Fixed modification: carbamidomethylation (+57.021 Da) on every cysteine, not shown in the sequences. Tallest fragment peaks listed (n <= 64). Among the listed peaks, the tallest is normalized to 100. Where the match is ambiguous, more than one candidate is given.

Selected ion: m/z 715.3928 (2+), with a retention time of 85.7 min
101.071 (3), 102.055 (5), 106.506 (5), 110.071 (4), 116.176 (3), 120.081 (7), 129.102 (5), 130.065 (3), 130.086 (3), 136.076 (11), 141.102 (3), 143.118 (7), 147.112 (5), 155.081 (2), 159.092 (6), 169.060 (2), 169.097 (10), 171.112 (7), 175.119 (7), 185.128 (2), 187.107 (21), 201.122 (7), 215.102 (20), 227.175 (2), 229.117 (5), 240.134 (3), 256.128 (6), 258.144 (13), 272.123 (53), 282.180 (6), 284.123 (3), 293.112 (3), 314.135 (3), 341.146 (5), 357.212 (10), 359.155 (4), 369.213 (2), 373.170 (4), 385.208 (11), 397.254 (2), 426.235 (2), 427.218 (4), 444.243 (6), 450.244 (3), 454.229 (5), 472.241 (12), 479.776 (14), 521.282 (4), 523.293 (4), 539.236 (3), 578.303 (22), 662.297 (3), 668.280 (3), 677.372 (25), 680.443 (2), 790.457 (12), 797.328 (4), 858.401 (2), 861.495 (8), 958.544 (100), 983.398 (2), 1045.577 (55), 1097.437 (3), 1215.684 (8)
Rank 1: DVGLSPAIVGAFQR, 0.99
Monoisotopic mass: 1428.7725 Da
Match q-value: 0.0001
Measured neutral mass: 1428.771 Da
Fragment matches: Imm-Q (101.071); Imm-F (120.081); internal-PA-CO (141.102); internal-GL-CO (143.118); internal-PA (169.097); internal-GL (171.112); y1 (175.119); internal-AI (185.128); a2 (187.107); internal-LS (201.122); b2 (215.102); internal-GLS-H2O (240.134); internal-SPA (256.128); internal-GLS (258.144); b3 (272.123); internal-PAI (282.180); a4 (357.212); internal-LSPA (369.213); b4 (385.208); a5 (444.243); y3 (450.244); b5-H2O (454.229); b5 (472.241); y9 2+ (479.776); y4 (521.282); y10 2+ (523.293); y5 (578.303); y6 (677.372); y7 (790.457); y8 (861.495); y9 (958.544); y10 (1045.577); y12 (1215.684)

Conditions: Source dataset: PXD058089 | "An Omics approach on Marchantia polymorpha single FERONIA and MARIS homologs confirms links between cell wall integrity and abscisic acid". Organism: Marchantia polymorpha. Protein digestion was performed with trypsin. Tandem mass spectra were obtained on Q Exactive Plus by means of HCD fragmentation.